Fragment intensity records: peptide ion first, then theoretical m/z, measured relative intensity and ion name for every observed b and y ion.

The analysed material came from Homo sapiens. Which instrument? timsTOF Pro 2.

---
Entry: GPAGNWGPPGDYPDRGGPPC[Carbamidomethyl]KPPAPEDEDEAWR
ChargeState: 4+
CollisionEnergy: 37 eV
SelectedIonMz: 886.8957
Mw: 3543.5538
x: [1411.61, 1404.62, 1314.56, 1270.07, 1217.51, 1200.05, 1169.50, 1146.47, 1116.01, 1067.48, 1006.44, 920.37, 891.41, 826.37, 770.36, 769.34, 706.31, 676.30, 640.28, 583.26, 561.28, 432.24, 397.18, 283.14]
int: [31, 34, 28, 13, 16, 16, 23, 44, 51, 34, 40, 25, 28, 43, 36, 22, 100, 18, 45, 75, 37, 29, 28, 25]
assignment: ["y12", "y25 2+", "y11", "y22 2+", "y10", "b24 2+", "b12", "y9", "b22 2+", "b21 2+", "b11", "y7", "b10", "b17 2+", "y13 2+", "b15 2+", "y12 2+", "y5", "b7", "b6", "y4", "y3", "b5", "b4"]

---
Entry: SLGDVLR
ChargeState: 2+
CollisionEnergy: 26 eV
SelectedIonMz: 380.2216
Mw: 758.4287
x: [672.40, 559.32, 502.30, 387.27, 288.20, 258.14]
int: [30, 100, 12, 31, 17, 4]
assignment: ["y6", "y5", "y4", "y3", "y2", "b3"]

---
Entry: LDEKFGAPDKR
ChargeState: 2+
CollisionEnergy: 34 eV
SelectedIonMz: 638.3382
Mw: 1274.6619
x: [1162.59, 1101.56, 1047.56, 973.46, 918.52, 858.44, 790.42, 761.38, 690.35, 643.35, 633.32, 586.33, 515.29, 486.26, 358.16, 303.21, 229.12]
int: [8, 19, 12, 26, 21, 25, 100, 23, 19, 91, 22, 28, 55, 29, 18, 49, 14]
assignment: ["y10", "b10", "y9", "b9", "y8", "b8", "y7", "b7", "b6", "y6", "b5", "y5", "y4", "b4", "b3", "y2", "b2"]

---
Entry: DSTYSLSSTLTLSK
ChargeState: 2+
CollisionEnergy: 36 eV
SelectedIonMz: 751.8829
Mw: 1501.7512
x: [1300.70, 1199.65, 1156.54, 1036.59, 949.56, 836.47, 754.33, 749.44, 667.29, 662.41, 561.36, 554.21, 467.18, 448.28, 347.23, 304.11, 234.14]
int: [7, 57, 11, 60, 61, 100, 9, 54, 11, 34, 40, 37, 56, 29, 37, 41, 24]
assignment: ["y12", "y11", "b11", "y10", "y9", "y8", "b7", "y7", "b6", "y6", "y5", "b5", "b4", "y4", "y3", "b3", "y2"]

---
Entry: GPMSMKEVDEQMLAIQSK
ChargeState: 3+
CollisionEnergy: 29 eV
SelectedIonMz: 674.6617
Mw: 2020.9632
x: [1232.53, 1162.58, 1104.47, 1047.55, 975.43, 934.45, 918.51, 868.93, 860.40, 825.42, 790.45, 774.35, 761.33, 759.90, 738.83, 682.29, 659.41, 632.29, 616.77, 552.74, 546.32, 504.19, 475.29, 459.76, 373.15, 362.20, 234.14]
int: [20, 18, 23, 4, 7, 46, 41, 39, 48, 34, 88, 36, 27, 27, 25, 55, 45, 21, 37, 44, 100, 51, 81, 42, 9, 46, 40]
assignment: ["b11", "y10", "b10", "y9", "b9", "y16 2+", "y8", "y15 2+", "b8", "y14 2+", "y7", "b14 2+", "b7", "y13 2+", "b13 2+", "b12 2+", "y6", "b6", "b11 2+", "b10 2+", "y5", "b5", "y4", "y8 2+", "b4", "y3", "y2"]

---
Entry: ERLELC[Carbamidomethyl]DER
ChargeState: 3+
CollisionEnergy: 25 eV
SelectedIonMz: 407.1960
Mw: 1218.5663
x: [692.30, 641.36, 579.22, 528.28, 419.19, 399.24, 304.16, 286.15]
int: [55, 79, 48, 68, 31, 43, 100, 48]
assignment: ["y5", "b5", "y4", "b4", "y3", "b3", "y2", "b2"]

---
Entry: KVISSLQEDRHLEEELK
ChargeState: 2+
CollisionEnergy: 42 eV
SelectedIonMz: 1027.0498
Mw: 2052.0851
x: [1664.86, 1293.69, 1053.57, 1000.53, 897.47, 760.41, 756.46, 628.40, 518.28, 428.29, 389.24]
int: [39, 46, 43, 54, 100, 66, 82, 84, 83, 84, 87]
assignment: ["b14", "b11", "y8", "b9", "y7", "y6", "b7", "b6", "y4", "b4", "y3"]